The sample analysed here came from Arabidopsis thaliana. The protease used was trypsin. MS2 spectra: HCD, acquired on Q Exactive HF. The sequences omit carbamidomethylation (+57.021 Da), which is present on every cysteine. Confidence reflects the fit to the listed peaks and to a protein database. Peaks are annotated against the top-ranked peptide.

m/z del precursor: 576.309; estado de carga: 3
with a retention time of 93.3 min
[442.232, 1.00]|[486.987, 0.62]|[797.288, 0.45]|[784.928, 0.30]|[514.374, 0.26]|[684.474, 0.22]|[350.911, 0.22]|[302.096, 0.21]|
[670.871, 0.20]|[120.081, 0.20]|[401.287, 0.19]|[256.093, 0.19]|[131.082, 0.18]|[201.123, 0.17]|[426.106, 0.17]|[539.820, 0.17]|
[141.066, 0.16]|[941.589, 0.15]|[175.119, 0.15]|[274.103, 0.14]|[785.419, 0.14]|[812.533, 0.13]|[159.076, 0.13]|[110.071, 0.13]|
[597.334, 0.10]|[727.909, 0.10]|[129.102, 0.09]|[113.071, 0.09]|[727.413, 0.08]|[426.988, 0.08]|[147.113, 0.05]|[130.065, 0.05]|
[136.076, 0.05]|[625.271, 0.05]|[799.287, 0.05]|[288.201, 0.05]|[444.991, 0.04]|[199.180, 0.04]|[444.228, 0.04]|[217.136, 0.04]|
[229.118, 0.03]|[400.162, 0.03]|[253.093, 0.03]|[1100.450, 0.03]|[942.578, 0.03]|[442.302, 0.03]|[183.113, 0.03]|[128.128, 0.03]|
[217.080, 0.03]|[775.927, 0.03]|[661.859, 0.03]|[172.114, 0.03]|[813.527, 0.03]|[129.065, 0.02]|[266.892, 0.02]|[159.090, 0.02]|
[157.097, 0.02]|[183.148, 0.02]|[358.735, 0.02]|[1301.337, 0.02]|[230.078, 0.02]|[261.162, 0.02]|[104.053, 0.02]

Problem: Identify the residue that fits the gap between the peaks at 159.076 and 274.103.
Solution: Measured gap 115.027 versus residue mass 115.027: a match to aspartate (D).

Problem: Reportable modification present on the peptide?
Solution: No modifications to list.

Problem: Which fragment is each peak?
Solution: 175.119 y1 +R; 288.201 y2 +L; 401.287 y3 +L; 514.374 y4 +I; 684.474 y6 +GL; 812.533 y7 +Q; 941.589 y8 +E; 539.820 y9++ +H; 597.334 y10++ +D; 670.871 y11++ +F; 727.413 y12++ +I; 784.928 y13++ +D; 159.076 b2 +GT; 274.103 b3 +D; 1100.450 b10; 661.859 y11-H2O++; 775.927 y13-H2O++; 141.066 b2-H2O; 256.093 b3-H2O; 131.082 a2; 201.123 internal DI-CO; 217.080 internal TD; 229.118 internal DI; 253.093 internal DH; 400.162 internal FDH; 110.071 imm(H); 120.081 imm(F); 727.909 y12++ isotope

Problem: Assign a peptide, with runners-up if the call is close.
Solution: GTDIFDHEQGLILLR
Confidence: confident

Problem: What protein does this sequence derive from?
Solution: U-box domain-containing protein 41 (PUB41, Q0WUF6), residues 245 to 259; it is shared, with other genes numbering 2.

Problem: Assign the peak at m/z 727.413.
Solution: The peak at m/z 727.413 is y12++: the last 12 residues (IFDHEQGLILLR), charge 2+.